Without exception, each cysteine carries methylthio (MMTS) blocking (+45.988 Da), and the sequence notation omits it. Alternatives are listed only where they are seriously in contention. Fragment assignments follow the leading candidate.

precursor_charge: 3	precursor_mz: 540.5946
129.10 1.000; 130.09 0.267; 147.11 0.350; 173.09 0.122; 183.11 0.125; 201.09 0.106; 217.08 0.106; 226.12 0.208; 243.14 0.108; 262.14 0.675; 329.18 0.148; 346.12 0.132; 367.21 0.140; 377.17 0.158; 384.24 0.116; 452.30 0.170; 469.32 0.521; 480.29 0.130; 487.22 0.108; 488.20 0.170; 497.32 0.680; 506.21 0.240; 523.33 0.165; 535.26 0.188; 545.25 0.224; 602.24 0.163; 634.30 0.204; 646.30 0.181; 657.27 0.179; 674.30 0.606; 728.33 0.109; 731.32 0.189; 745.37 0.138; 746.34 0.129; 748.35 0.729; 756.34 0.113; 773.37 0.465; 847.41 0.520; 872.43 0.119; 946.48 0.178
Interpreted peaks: 147.11 = y1+ +K | 262.14 = y2+ +D | 377.17 = y3+ +D | 506.21 = y4+ +E | 634.30 = y5+ +K | 748.35 = y6+ +N | 847.41 = y7+ +V | 946.48 = y8+ +V | 646.30 = y11++ +SEE | 746.34 = y13++ +AE | 329.18 = b3+ +KAE | 545.25 = b5+ +SE | 674.30 = b6+ +E | 773.37 = b7+ +V | 872.43 = b8+ +V | 129.10 = y1-H2O+ | 130.09 = y1-NH3+ | 488.20 = y4-H2O+ | 731.32 = y6-NH3+ | 183.11 = b2-NH3+ | 657.27 = b6-NH3+ | 756.34 = b7-NH3+ | 728.33 = b13-H2O++ | 745.37 = a7+ | 173.09 = int AE-CO | 201.09 = int AE | 217.08 = int ES | 243.14 = int NK | 346.12 = int ESE | 487.22 = int NKED
Candidates:
- KAESEEVVNKEDDK	secure
Mods: none
Chemical formula: C66H110N18O29
Theoretical neutral mass: 1618.7686 Da
Matched intensity: 76%
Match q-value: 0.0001
Protein match: ARID domain-containing protein (AXG93_1962s1690, A0A176WG42)
Protein's organism: Marchantia polymorpha
Order not shown by the fragments: A2-E3, S4-E5

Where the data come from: Biological source: Marchantia polymorpha. Digestion protease: trypsin. Run on Orbitrap Exploris 480, fragmented with HCD.